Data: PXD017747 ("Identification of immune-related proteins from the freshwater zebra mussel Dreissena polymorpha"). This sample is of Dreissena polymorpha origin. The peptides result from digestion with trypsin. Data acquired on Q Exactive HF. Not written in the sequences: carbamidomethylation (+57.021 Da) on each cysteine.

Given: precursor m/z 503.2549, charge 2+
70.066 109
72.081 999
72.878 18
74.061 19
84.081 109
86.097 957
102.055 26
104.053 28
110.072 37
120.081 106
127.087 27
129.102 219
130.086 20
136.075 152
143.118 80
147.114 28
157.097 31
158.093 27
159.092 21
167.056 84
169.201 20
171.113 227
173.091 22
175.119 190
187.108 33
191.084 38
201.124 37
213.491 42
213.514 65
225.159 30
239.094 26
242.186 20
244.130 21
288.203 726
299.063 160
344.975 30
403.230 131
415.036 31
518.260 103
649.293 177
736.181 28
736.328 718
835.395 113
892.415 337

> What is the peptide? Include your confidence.
LGVSMDDLR, 0.99

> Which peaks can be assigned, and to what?
72.081 -> Imm-V, 86.097 -> Imm-L/I, 104.053 -> Imm-M, 129.102 -> int(GV-CO), 143.118 -> a(2), 157.097 -> int(GV), 158.093 -> y(1)-NH3, 171.113 -> b(2), 175.119 -> y(1), 187.108 -> int(VS), 242.186 -> a(3), 244.130 -> int(GVS), 288.203 -> y(2), 403.230 -> y(3), 518.260 -> y(4), 649.293 -> y(5), 736.328 -> y(6), 835.395 -> y(7), 892.415 -> y(8)

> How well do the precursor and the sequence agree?
The expected m/z is 503.2553, making the error -0.8 ppm.

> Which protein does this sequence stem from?
Vitellogenin domain-containing protein (DPMN_085284, A0A9D3YGL5), residues 729 to 737.

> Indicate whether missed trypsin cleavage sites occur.
No missed sites.

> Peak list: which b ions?
b2.